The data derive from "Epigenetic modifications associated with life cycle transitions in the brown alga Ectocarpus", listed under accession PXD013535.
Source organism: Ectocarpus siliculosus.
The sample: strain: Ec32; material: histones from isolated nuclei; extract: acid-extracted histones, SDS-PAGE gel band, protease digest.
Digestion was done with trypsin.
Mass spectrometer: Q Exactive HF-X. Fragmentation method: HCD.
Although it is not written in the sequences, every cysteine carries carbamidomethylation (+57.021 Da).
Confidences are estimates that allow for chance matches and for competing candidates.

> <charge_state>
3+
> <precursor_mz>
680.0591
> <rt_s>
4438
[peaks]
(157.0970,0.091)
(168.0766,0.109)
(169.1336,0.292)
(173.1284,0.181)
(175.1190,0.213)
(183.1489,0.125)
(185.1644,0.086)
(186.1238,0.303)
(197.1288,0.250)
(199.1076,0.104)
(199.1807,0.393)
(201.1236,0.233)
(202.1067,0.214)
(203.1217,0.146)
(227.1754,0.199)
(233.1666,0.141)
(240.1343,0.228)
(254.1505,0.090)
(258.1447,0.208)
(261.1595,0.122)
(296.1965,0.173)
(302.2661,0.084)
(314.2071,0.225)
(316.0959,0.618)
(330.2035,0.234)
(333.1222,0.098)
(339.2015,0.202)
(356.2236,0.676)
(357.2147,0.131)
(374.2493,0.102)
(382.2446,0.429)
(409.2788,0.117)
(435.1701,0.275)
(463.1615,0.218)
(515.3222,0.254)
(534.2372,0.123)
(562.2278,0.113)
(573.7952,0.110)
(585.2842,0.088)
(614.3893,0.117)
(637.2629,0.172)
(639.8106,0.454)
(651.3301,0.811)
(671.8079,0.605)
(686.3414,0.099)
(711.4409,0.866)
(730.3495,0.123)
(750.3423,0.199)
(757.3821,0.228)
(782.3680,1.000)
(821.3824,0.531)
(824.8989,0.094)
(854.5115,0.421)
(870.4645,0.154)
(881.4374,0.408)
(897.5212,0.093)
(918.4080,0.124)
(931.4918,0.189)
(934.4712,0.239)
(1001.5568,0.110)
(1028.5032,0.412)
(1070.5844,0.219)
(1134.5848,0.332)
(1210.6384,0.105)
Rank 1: GVTVIDMKSPISVPVGKPTL (probable)
PTMs: none; Protein's organism: Ectocarpus siliculosus; Observed mass: 2037.155 Da; Specificity: one end was not made by the enzyme
Ions assigned: y7 711.4409; y7 2+ 356.2236; PVGK internal 382.2446; y5 515.3222; y3 330.2035; b3-H2O 240.1343; TVI internal 314.2071; b3 258.1447; b4-H2O 339.2015; b9 931.4918; VPV internal 296.1965; b4 357.2147; y6 614.3893; b12-H2O 1210.6384; b2 157.0970; PVG internal 254.1505